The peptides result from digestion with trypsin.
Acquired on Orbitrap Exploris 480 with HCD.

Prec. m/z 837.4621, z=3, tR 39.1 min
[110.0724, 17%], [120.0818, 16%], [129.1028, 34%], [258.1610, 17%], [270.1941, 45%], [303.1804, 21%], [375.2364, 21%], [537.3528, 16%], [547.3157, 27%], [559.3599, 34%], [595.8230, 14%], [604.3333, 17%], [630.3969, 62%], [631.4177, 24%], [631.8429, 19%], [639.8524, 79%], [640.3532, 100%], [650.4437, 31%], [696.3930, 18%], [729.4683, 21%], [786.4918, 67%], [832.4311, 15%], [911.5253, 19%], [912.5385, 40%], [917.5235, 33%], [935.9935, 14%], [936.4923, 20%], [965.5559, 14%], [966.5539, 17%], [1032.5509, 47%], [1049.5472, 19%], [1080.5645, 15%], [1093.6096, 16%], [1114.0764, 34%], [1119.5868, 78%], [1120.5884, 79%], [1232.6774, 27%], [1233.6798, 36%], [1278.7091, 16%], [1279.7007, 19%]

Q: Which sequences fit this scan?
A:
#1 RLPGLLSGGNQNALSDMGVAALSLR (prob. 99%)

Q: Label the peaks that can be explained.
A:
b2	270.1941
y3	375.2364
b5	537.3528
b11 2+	547.3157
y5	559.3599
b12-NH3 2+	595.8230
b12 2+	604.3333
y6	630.3969
b13 2+	639.8524
b13 2+ 13C	640.3532
b6	650.4437
b14 2+	696.3930
y7	729.4683
y8	786.4918
y9	917.5235
b10	965.5559
b10 13C	966.5539
y10	1032.5509
b11	1093.6096
y11	1119.5868
y11 13C	1120.5884
y12	1232.6774
y12 13C	1233.6798
b13	1278.7091

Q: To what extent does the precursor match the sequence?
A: The expected m/z is 837.4551, making the error +8.4 ppm.